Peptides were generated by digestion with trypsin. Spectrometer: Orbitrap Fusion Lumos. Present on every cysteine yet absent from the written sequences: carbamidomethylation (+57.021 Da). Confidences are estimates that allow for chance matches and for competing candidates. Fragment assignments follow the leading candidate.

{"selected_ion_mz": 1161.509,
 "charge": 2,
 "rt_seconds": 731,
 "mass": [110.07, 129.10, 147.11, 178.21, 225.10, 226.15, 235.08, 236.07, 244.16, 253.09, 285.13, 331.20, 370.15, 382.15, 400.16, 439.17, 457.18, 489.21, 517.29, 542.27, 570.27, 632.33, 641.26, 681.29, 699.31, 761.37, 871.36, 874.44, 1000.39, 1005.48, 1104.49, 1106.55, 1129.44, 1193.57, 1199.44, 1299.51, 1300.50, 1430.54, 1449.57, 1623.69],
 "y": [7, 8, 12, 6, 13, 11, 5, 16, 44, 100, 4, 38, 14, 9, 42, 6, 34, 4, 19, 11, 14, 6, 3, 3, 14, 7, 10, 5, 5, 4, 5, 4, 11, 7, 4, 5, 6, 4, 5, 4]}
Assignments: 147.11 (y(1) +K), 244.16 (y(2) +P), 331.20 (y(3) +S), 517.29 (y(5) +SV), 632.33 (y(6) +D), 761.37 (y(7) +E), 874.44 (y(8) +L), 1005.48 (y(9) +M), 1106.55 (y(10) +T), 1193.57 (y(11) +S), 1623.69 (y(15)), 253.09 (b(2) +DH), 400.16 (b(3) +F), 457.18 (b(4) +G), 570.27 (b(5) +L), 699.31 (b(6) +E), 871.36 (b(8) +GD), 1000.39 (b(9) +E), 1129.44 (b(10) +E), 129.10 (y(1)-H2O), 226.15 (y(2)-H2O), 235.08 (b(2)-H2O), 382.15 (b(3)-H2O), 439.17 (b(4)-H2O), 681.29 (b(6)-H2O), 1299.51 (b(12)-H2O), 1430.54 (b(13)-H2O), 225.10 (a(2)), 542.27 (a(5)), 285.13 (internal HF), 110.07 (imm(H))
Match: DHFGLEGDEESTMLEDSVSPK
Conf.: 0.99
Mods: none; Formula: C97H148N24O40S; Monoisotopic mass: 2321.0005 Da; Share of listed intensity explained: 88%; Cleavages seen: 17 of 20; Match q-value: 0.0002; Order taken from the database: D1-H2, G7-D8, S17-V18